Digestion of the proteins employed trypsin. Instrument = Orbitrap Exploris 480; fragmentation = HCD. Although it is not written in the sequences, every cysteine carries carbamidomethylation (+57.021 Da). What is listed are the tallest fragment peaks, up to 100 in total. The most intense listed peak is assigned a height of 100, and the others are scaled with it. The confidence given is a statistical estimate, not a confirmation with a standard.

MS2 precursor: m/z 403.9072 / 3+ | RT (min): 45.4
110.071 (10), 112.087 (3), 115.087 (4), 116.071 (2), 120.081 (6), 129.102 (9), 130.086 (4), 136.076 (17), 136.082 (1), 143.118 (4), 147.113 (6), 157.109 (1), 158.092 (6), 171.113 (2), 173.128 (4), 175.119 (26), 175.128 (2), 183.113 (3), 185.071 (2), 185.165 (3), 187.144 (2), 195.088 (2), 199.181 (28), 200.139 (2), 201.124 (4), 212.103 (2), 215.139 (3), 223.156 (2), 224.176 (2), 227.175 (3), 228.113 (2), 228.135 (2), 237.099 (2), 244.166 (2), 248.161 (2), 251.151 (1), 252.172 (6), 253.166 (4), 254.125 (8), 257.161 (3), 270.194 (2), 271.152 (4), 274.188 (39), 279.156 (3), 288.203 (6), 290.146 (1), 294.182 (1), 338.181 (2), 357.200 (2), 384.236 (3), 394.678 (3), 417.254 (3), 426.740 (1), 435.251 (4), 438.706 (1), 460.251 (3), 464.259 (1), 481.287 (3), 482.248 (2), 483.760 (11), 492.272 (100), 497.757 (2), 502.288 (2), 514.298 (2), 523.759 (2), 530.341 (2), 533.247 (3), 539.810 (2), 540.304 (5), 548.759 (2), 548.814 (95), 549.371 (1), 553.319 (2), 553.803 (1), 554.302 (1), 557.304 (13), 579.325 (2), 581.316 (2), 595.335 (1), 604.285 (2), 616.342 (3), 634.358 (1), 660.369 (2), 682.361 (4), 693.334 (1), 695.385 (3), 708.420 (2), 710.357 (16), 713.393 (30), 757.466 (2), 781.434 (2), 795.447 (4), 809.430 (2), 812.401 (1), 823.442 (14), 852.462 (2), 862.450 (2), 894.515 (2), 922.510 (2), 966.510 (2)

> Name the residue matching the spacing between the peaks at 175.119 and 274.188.
The separation is 99.069, consistent with valine (V) at residue mass 99.068.

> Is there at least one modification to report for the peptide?
No, none.

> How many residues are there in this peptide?
10 residues long.

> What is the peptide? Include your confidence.
LLNRPNVEVR
Confidence: very strong, 99%

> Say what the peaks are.
492.272 (y8++) | 548.814 (y9++) | 274.188 (y2) | 713.393 (y6) | 199.181 (a2) | 175.119 (y1) | 483.760 (y8-NH3++) | 158.092 (y1-NH3) | 540.304 (y9-NH3++) | 435.251 (y7++) | 271.152 (internal NR) | 481.287 (internal LNRP) | 384.236 (internal LNR) | 227.175 (b2) | 695.385 (y6-H2O) | 112.087 (imm. R-NH3) | 257.161 (y2-NH3) | 616.342 (y5) | 460.251 (b8-NH3++) | 539.810 (y9-H2O++) | 482.248 (internal NRPN) | 200.139 (internal LN-CO) | 708.420 (b6) | 212.103 (internal PN) | 228.135 (internal LN) | 357.200 (y6++) | 966.510 (y8-NH3) | 852.462 (y7-NH3) | 426.740 (y7-NH3++) | 157.109 (y1-H2O)

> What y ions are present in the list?
y1, y2, y5, y6, y7, y8 and y9.